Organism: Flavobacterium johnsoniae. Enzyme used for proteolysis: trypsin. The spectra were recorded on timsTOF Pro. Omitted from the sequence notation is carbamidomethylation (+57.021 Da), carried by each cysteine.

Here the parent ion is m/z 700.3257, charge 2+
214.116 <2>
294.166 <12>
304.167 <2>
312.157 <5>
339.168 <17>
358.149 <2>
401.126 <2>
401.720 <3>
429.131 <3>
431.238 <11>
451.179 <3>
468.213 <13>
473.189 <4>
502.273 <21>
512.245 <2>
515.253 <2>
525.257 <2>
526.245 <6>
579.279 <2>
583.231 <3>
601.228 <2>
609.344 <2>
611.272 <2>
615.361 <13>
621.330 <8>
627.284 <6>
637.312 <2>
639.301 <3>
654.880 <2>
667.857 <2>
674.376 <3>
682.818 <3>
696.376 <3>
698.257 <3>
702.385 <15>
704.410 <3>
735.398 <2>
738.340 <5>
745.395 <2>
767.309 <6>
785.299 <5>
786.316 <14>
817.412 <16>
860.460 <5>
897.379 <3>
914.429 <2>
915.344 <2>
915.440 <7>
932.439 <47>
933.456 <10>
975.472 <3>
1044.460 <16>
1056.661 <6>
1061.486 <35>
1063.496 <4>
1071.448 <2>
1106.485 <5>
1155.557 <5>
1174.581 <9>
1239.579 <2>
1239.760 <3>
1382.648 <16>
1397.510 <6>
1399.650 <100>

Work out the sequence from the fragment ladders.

The neutral mass is 1398.637 Da for the 2+ precursor at m/z 700.3257.

The y series is read from the C-terminus and starts from water plus a proton (19.018):
y ion 431.238: +412.220 = a stretch that the mass alone does not identify
y ion 502.273: +71.035 = A
y ion 615.361: +113.088 = L/I
y ion 702.385: +87.024 = S
y ion 817.412: +115.027 = D
y ion 932.439: +115.027 = D
y ion 1061.486: +129.047 = E
y ion 1174.581: +113.095 = L/I
MH+ minus the last y ion: 225.06 = a stretch that the mass alone does not identify

b series, reading in from the N-terminus, initial value a proton (1.007):
b ion 339.168: +338.161 = a stretch that the mass alone does not identify
b ion 468.213: +129.045 = E
b ion 583.231: +115.018 = D
b ion 698.257: +115.026 = D
b ion 785.299: +87.042 = S
b ion 1106.485: +321.186 = a stretch that the mass alone does not identify
Beyond the last b ion, up to the whole peptide (MH+, less water): 275.15 = a gap that may be F + K, or K + M(+15.99) (this step gives no order)

From b 1106.485, y 431.238 and the neutral mass: 137.07 = H

Sequence with mass gaps: <gap 225.06>LEDDSLAH<gap 275.15>. I and L are not distinguished.

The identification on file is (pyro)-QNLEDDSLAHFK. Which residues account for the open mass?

Gap 225.06 -> (pyro)-QN (225.075)
Gap 275.15 -> FK (275.163)
The peptide's calculated mass is 1398.642 Da.

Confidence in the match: almost certain
Peak identities: 1399.650: precursor+; 932.439: y8+; 1061.486: y9+; 502.273: y4+; 339.168: b3+; 817.412: y7+; 1044.460: y9-NH3+; 702.385: y6+; 468.213: b4+; 615.361: y5+; 431.238: y3+; 1174.581: y10+; 627.284: b11++; 785.299: b7+; 1106.485: b10+; 473.189: internal-LEDD; 451.179: b4-NH3+; 583.231: b5+; 698.257: b6+; 914.429: y8-H2O+; 579.279: y10-NH3++